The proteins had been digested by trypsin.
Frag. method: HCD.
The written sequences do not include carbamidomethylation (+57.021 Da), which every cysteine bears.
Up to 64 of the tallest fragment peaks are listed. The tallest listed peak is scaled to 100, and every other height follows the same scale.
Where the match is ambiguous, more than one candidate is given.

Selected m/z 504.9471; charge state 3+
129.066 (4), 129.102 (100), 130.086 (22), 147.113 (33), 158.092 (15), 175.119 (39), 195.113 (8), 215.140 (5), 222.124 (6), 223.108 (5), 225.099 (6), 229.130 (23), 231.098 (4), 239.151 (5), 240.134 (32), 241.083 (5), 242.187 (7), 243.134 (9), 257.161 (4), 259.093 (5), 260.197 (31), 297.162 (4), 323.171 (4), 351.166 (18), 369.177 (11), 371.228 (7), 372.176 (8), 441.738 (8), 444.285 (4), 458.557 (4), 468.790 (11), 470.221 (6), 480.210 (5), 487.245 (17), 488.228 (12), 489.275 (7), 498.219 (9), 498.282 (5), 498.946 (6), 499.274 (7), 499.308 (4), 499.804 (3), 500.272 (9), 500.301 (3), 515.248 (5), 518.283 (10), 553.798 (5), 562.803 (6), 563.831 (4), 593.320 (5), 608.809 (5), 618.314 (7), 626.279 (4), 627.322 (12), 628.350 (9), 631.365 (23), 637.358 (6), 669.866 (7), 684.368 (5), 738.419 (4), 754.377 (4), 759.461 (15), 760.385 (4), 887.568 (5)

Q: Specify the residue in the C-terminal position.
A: Lysine, symbol K.

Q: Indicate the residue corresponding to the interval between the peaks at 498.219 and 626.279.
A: Gap of 128.060 observed, consistent with residue mass 128.059 for glutamine (Q).

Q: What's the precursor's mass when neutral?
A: 1511.819 Da, which is the difference m/z − 1.00728 multiplied by 3.

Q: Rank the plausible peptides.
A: [Gln->pyro-Glu]-QKEEQKKLEELK
Est. probability: 99%
Could also be: none

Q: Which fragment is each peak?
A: 147.11 y1; 260.20 y2; 518.28 y4; 631.37 y5; 759.46 y6; 887.57 y7; 444.29 y7^2+; 637.36 y10^2+; 240.13 b2; 369.18 b3; 498.22 b4; 626.28 b5; 754.38 b6; 441.74 b7^2+; 498.28 b8^2+; 562.80 b9^2+; 627.32 b10^2+; 129.10 y1-H2O; 130.09 y1-NH3; 242.19 y2-H2O; 371.23 y3-H2O; 500.27 y4-H2O; 499.31 y8-H2O^2+; 499.80 y8-NH3^2+; 563.83 y9-H2O^2+; 628.35 y10-H2O^2+; 222.12 b2-H2O; 223.11 b2-NH3; 351.17 b3-H2O; 480.21 b4-H2O; 489.28 b8-H2O^2+; 553.80 b9-H2O^2+; 618.31 b10-H2O^2+; 498.95 precursor-H2O^3+; 499.27 precursor-NH3^3+; 215.14 int(LE-CO); 231.10 int(EE-CO); 241.08 int(EE-H2O); 243.13 int(LE); 257.16 int(QK); 259.09 int(EE); 372.18 int(LEE); 515.25 int(KEEQ); 500.30 y8-NH3^2+ isotope

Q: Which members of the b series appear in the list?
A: b2, b3, b4, b5, b6, b7, b8, b9 and b10.

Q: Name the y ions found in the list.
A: y1, y2, y4, y5, y6, y7 and y10.

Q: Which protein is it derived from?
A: Translation machinery-associated protein 7 (TMA7, Q9Y2S6), residues 33 to 44.